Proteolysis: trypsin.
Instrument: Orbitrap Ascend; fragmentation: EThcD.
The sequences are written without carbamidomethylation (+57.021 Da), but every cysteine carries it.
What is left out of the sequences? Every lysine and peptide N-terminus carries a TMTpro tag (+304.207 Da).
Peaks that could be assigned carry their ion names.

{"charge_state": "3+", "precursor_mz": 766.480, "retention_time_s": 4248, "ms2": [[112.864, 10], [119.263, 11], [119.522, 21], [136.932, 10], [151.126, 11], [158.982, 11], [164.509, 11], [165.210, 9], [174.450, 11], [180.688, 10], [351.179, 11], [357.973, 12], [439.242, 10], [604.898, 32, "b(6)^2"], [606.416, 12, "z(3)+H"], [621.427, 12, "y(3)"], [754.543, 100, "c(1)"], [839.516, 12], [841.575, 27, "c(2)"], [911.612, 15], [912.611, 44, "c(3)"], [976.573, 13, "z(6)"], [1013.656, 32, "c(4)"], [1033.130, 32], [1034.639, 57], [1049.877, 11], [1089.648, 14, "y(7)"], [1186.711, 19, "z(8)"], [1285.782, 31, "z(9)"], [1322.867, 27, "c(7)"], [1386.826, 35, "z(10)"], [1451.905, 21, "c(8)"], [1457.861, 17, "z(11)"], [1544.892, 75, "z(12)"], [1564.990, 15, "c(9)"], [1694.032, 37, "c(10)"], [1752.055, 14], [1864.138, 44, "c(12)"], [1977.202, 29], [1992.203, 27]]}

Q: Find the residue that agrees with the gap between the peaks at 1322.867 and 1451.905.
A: A gap of 129.038 fits glutamate (E), residue mass 129.043.

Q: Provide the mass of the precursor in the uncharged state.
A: That works out to 2296.418 Da: (m/z − 1.00728) × 3.

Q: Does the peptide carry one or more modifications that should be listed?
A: No modifications to list.

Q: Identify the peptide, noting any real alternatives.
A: KSATVIPEIEGIK
Reliability: firm, 99%
Alternatives: none

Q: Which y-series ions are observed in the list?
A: y3 and y7.

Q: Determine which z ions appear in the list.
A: z6, z8, z9, z10, z11 and z12.

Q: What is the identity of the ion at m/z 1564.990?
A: The ion c(9) accounts for m/z 1564.990: the first 9 residues (KSATVIPEI), charge 1+.

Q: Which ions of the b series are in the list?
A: b6.